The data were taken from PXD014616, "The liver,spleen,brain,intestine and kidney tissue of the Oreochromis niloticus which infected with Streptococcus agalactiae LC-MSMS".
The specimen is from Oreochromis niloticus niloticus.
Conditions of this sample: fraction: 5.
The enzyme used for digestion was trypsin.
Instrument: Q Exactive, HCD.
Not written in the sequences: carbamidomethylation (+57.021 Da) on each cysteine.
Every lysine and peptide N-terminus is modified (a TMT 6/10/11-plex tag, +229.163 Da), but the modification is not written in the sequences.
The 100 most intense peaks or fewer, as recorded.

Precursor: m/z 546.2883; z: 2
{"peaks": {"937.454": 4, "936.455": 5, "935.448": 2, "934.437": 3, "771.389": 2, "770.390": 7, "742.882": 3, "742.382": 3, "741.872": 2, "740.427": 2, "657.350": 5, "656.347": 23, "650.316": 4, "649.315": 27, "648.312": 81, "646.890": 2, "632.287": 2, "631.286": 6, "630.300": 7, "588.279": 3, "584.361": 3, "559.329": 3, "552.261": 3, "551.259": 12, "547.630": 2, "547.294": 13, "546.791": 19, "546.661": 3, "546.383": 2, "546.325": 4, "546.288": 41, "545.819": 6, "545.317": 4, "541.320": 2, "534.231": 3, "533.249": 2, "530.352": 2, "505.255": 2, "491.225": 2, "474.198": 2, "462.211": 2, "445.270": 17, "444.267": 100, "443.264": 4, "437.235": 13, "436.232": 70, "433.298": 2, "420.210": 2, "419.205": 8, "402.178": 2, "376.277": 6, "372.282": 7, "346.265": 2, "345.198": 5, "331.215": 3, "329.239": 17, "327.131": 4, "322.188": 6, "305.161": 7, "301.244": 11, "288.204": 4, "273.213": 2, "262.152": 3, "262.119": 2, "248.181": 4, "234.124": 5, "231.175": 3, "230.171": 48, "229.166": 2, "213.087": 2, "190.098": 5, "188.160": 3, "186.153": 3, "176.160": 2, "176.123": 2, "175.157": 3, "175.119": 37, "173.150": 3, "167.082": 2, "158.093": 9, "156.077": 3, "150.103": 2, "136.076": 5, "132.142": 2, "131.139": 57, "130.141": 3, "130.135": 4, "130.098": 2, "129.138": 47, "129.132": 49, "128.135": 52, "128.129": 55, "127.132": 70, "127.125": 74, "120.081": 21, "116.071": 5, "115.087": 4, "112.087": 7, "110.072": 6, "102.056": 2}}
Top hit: VDPDNFR
Confidence: firm, 99%
Other possibilities: none close
Modifications: only the fixed ones
Chemical formula: C45[13C]4H75N12[15N]O15
Calculated mass: 1090.5610 Da
Mass error: +0.9 ppm
Backbone bonds with an ion: 6 of 6
Protein: Hemoglobin subunit epsilon 1 (HBE1, A0A669B8U4)
Position in protein: 159-165
Identified fragments: 444.267 b2, 648.312 y5, 127.125 reporter, 436.232 y3, 127.132 reporter, 131.139 reporter, 128.129 reporter, 128.135 reporter, 129.132 reporter, 230.171 tag ion, 129.138 reporter, 546.288 prec^2+, 175.119 y1, 649.315 y5 isotope, 656.347 b4, 120.081 Imm-F, 329.239 b1, 445.270 b2 isotope, 437.235 y3 isotope, 551.259 y4, 301.244 a1, 158.093 y1-NH3, 419.205 y3-NH3, 770.390 b5, 112.087 Imm-R-NH3, 305.161 y2-NH3, 630.300 y5-H2O, 631.286 y5-NH3, 322.188 y2, 657.350 b4 isotope, 234.124 int NF-CO, 650.316 y5 2nd isotope, 130.135 reporter, 327.131 int PDN, 552.261 y4 isotope, 231.175 tag ion isotope, 534.231 y4-NH3, 130.141 reporter, 541.320 b3, 213.087 int DP, 132.142 reporter isotope, 632.287 y5-NH3 isotope, 533.249 y4-H2O, 474.198 int PDNF, 420.210 y3-NH3 isotope, 771.389 b5 isotope, 176.123 y1 isotope, 262.119 int NF